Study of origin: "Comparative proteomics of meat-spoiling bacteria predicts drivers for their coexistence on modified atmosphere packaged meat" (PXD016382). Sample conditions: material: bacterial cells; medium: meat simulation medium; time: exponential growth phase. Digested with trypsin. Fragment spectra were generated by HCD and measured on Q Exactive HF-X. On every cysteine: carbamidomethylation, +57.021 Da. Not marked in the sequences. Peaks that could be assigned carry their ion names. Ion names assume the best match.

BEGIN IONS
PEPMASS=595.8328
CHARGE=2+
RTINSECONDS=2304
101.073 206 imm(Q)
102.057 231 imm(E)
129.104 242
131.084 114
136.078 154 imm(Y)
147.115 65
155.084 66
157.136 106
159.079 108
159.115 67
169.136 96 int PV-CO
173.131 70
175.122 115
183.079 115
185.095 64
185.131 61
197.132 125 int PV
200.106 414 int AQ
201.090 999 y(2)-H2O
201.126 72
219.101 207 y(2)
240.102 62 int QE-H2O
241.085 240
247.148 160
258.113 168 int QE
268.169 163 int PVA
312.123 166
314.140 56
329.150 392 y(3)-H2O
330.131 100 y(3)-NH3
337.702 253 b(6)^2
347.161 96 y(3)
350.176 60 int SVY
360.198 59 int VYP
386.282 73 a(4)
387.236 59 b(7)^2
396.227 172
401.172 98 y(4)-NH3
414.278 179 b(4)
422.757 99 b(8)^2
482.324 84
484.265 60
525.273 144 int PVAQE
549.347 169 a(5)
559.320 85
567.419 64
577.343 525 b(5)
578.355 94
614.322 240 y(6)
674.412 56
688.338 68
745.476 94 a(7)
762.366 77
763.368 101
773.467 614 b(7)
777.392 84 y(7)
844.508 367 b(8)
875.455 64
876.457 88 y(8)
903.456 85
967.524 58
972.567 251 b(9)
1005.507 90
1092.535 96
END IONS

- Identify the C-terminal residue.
  A, that is, alanine.

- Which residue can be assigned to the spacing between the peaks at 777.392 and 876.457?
  Delta = 99.065; match: valine (V) (residue mass 99.068).

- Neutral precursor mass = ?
  The neutral mass is 1189.651 Da, from (m/z − 1.00728) × 2.

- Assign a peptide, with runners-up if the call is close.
  KVSVYPVAQEA 99%

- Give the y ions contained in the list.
  y2, y3, y6, y7 and y8.

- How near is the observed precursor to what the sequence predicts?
  Theory gives m/z 595.8244; the error is then +14.1 ppm.